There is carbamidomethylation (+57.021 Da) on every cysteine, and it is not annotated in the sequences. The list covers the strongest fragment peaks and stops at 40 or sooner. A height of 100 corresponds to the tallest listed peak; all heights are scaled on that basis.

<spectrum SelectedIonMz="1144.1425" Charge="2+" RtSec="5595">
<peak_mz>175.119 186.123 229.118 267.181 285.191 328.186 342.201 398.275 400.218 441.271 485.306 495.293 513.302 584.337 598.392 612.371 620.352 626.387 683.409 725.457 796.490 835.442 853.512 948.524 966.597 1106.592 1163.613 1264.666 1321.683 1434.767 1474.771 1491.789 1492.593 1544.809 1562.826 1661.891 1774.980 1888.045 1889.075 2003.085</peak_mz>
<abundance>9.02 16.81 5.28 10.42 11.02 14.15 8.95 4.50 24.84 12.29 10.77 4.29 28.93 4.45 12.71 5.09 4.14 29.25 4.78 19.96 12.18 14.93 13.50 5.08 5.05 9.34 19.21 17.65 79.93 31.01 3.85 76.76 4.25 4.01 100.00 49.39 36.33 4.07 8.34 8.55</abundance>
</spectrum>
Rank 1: GKVDILVAGIGTGGTISGAGQFLR
Confidence: high
Mods: none; Chemical formula: C101H171N29O31; Calculated mass: 2286.2696 Da; Matched intensity: 96%; Backbone bonds with an ion: 16 of 23; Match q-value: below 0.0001; Protein: Cysteine synthase (KK1_032004, A0A151RV53); Protein positions: 228-251; Protein's organism: Cajanus cajan; Measured neutral mass: 2286.270 Da; Order not fixed by the main ion series: G1-K2, G14-T15, S17-A19, G20-L23
Fragment ions: 175.119 y1, 620.352 y5, 835.442 y8, 948.524 y9, 1106.592 y11, 1163.613 y12, 1264.666 y13, 1321.683 y14, 1434.767 y15, 1491.789 y16, 1562.826 y17, 1661.891 y18, 1774.980 y19, 1888.045 y20, 2003.085 y21, 186.123 b2, 285.191 b3, 400.218 b4, 513.302 b5, 626.387 b6, 725.457 b7, 796.490 b8, 853.512 b9, 966.597 b10, 1474.771 y16-NH3, 1544.809 y17-H2O, 267.181 b3-H2O, 495.293 b5-H2O, 485.306 a5, 598.392 a6, 229.118 int. DI, 328.186 int. VDI, 342.201 int. DIL, 441.271 int. VDIL

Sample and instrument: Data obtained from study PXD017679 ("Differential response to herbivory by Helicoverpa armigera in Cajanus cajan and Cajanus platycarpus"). The sample was prepared from Cajanus cajan. Experimental condition: material: leaf. Proteins were digested with trypsin. The peptides were measured on Q Exactive HF.